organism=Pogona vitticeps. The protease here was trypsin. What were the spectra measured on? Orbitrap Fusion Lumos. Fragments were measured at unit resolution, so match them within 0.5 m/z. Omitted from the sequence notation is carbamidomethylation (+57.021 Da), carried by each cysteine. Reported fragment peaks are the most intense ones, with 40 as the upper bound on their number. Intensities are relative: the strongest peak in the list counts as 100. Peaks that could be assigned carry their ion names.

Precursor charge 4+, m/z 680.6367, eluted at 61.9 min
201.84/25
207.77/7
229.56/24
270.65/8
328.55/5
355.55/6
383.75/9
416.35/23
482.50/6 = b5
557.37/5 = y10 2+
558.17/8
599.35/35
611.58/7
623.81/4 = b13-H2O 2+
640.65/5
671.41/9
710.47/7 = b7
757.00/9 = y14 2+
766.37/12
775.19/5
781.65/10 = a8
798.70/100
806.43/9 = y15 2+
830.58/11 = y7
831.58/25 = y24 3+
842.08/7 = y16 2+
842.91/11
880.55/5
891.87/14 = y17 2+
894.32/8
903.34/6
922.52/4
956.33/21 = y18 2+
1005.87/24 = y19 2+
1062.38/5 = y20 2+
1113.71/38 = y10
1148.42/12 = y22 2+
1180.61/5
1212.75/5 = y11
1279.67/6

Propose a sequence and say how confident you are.
DIVPGDIVEVAVGDKVPADIRITSIK [99%]

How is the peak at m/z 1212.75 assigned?
It is y11 at m/z 1212.75: the last 11 residues (VPADIRITSIK), charge 1+.